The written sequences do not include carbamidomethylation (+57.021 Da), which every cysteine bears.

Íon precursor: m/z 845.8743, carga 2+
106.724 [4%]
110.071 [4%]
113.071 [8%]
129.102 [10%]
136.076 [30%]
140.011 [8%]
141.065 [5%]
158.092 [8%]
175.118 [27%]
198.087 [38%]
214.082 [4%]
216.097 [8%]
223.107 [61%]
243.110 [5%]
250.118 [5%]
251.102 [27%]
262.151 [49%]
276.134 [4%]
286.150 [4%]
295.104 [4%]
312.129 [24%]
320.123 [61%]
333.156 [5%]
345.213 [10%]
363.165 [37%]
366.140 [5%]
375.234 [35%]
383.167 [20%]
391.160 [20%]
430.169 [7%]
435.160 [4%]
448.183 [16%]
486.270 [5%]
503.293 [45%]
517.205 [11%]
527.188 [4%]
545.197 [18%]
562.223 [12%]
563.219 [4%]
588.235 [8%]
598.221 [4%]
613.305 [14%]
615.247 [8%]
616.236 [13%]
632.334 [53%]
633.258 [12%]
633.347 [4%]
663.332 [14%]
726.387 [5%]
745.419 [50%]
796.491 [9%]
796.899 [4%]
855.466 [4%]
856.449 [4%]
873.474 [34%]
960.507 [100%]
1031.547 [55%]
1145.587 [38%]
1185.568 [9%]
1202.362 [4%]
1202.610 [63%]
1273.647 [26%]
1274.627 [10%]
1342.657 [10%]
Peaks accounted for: 136.076 imm(Y); 158.092 y1-NH3; 175.118 y1; 198.087 internal SQ-H2O; 216.097 internal SQ; 223.107 a2; 243.110 internal AGN; 251.102 b2; 262.151 y2; 320.123 b3-H3PO4; 375.234 y3; 391.160 b4-H3PO4; 448.183 b5-H3PO4; 486.270 y4-NH3; 503.293 y4; 562.223 b6-H3PO4; 632.334 y5; 633.258 b7-H3PO4; 745.419 y6; 855.466 y7-H2O; 856.449 y7-NH3; 873.474 y7; 960.507 y8; 1031.547 y9; 1145.587 y10; 1202.610 y11; 1273.647 y12; 1342.657 y13-H3PO4
Potential peptides:
#1 SYS[Phospho]AGNASQLEQLSR | almost certain
Modified residues: phosphorylation on S3
Calculated mass: 1689.7359 Da
Error: -1.1 ppm
Explained intensity: 74%
Backbone bonds with an ion: 13 of 14
Protein's organism: Homo sapiens
Residues whose order the peaks leave open: S1-Y2

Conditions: The sample analysed here came from Homo sapiens. Experimental condition: health: multiple myeloma; strain: AMO-1; extract: phosphopeptide enrichment (Fe3+-IMAC). The digest was prepared with trypsin. Instrument used: Q Exactive Plus. Fragmentation used: HCD.